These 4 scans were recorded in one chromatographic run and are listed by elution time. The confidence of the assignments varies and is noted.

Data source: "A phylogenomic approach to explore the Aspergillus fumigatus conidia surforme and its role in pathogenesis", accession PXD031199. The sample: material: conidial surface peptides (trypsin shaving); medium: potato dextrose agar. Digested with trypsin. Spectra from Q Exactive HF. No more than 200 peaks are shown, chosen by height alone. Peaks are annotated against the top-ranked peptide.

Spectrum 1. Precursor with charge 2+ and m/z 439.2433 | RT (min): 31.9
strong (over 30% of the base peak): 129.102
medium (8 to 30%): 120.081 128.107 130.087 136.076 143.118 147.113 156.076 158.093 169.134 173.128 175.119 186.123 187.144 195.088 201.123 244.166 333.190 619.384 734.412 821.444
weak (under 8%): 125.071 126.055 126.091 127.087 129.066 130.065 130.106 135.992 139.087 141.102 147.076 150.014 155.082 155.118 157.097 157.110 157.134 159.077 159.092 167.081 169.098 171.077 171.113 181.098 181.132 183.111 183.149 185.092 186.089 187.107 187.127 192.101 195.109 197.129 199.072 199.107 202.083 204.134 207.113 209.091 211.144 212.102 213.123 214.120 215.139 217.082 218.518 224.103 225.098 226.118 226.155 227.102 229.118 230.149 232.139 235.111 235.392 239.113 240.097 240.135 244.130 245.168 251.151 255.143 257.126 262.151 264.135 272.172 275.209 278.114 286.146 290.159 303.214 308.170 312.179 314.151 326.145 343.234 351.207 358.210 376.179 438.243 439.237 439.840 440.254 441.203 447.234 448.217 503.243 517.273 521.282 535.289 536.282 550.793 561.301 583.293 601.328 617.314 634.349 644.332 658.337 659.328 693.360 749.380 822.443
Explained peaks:
- 147.113: y(1)
- 244.166: y(2)
- 358.210: y(3)
- 634.349: y(5)
- 749.380: y(6)
- 244.130: b(2)
- 129.102: y(1)-H2O
- 130.087: y(1)-NH3
- 226.155: y(2)-H2O
- 226.118: b(2)-H2O
- 227.102: b(2)-NH3
- 503.243: b(4)-NH3
- 136.076: Y immonium
- 130.106: y(1)-H2O iso1
- 245.168: y(2) iso1
Interpretation: KDLYNPK (75%)

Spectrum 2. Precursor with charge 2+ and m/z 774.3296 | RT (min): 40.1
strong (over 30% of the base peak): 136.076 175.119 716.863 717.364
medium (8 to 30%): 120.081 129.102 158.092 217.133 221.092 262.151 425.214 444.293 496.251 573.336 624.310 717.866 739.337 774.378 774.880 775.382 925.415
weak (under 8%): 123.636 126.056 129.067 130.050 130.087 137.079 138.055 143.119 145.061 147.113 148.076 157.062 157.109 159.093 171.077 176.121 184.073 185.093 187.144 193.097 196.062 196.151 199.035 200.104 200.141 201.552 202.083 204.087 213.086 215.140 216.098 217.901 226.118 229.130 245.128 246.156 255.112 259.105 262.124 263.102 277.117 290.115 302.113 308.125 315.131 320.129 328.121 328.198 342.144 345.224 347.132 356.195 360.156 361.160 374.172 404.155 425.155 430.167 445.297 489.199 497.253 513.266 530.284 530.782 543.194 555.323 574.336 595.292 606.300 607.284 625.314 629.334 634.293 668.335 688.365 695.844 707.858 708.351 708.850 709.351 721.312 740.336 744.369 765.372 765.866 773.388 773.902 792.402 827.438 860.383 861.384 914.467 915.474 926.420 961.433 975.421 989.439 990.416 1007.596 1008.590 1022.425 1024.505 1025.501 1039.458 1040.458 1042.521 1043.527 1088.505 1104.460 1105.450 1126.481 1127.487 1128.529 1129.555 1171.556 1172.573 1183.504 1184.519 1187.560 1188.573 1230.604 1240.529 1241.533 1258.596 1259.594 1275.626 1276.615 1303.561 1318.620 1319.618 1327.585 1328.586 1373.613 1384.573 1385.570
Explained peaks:
- 175.119: y(1)
- 262.151: y(2)
- 425.214: y(3)
- 496.251: y(4)
- 624.310: y(5)
- 739.337: y(6)
- 925.415: y(7)
- 1039.458: y(8)
- 1126.481: y(9)
- 1183.504: y(10)
- 1240.529: y(11)
- 1384.573: y(13)
- 221.092: b(2)
- 308.125: b(3)
- 157.109: y(1)-H2O
- 158.092: y(1)-NH3
- 245.128: y(2)-NH3
- 606.300: y(5)-H2O
- 607.284: y(5)-NH3
- 1022.425: y(8)-NH3
- 290.115: b(3)-H2O
- 347.132: b(4)-H2O
- 404.155: b(5)-H2O
- 193.097: a(2)
- 184.073: internal GSG-H2O
- 202.083: internal GSG
- 259.105: internal GSN
- 315.131: internal DQA
- 136.076: Y immonium
- 159.093: W immonium
- 137.079: Y immonium iso1
- 176.121: y(1) iso1
- 497.253: y(4) iso1
- 625.314: y(5) iso1
- 740.336: y(6) iso1
- 926.420: y(7) iso1
- 1040.458: y(8) iso1
- 1127.487: y(9) iso1
- 1241.533: y(11) iso1
- 1385.570: y(13) iso1
Interpretation: YGSGGSNWDQAYSR (99%)
Error: +0.6 ppm

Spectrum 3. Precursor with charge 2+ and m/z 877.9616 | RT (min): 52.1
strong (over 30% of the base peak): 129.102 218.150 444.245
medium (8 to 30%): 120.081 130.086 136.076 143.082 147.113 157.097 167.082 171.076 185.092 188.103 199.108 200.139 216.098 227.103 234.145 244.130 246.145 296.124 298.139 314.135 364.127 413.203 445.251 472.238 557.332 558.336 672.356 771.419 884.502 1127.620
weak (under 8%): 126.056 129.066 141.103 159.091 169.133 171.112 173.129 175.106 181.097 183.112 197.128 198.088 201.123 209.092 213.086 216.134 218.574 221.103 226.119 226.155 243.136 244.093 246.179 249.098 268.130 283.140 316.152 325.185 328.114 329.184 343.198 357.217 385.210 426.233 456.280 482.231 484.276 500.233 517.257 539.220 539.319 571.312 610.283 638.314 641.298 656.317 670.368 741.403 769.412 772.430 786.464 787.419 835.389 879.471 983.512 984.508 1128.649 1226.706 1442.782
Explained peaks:
- 147.113: y(1)
- 218.150: y(2)
- 444.245: y(4)
- 557.332: y(5)
- 672.356: y(6)
- 771.419: y(7)
- 884.502: y(8)
- 1127.620: y(10)
- 1226.706: y(11)
- 1442.782: y(13)
- 216.098: b(2)
- 129.102: y(1)-H2O
- 130.086: y(1)-NH3
- 200.139: y(2)-H2O
- 201.123: y(2)-NH3
- 329.184: y(3)-H2O
- 426.233: y(4)-H2O
- 539.319: y(5)-H2O
- 198.088: b(2)-H2O
- 296.124: b(3)-NH3
- 610.283: b(6)-H2O
- 188.103: a(2)
- 298.139: internal PEA
- 314.135: internal PSE
- 316.152: internal SEV
- 325.185: internal VSK(fo)-H2O
- 343.198: internal VSK(fo)
- 413.203: internal PSEV
- 456.280: internal VSK(fo)I
- 472.238: internal EVSK(fo)
- 484.276: internal K(fo)IVD
- 500.233: internal PSEVS
- 445.251: y(4) iso1
- 558.336: y(5) iso1
Interpretation: NTPSEVSK(fo)IVDIPEAK (70%) or NTPSEVS(fo)KIVDIPEAK (20%)
Too few site-determining ions to place the modification firmly.

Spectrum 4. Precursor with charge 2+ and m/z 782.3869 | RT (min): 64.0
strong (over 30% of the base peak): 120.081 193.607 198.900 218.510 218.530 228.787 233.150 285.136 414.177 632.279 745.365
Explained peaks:
- 233.150: y(2)
- 285.136: b(2)
- 414.177: b(3)
- 632.279: b(5)
- 745.365: b(6)
- 120.081: F immonium
Interpretation: FHEAFLTQDELTL (90%)
Error: -1.6 ppm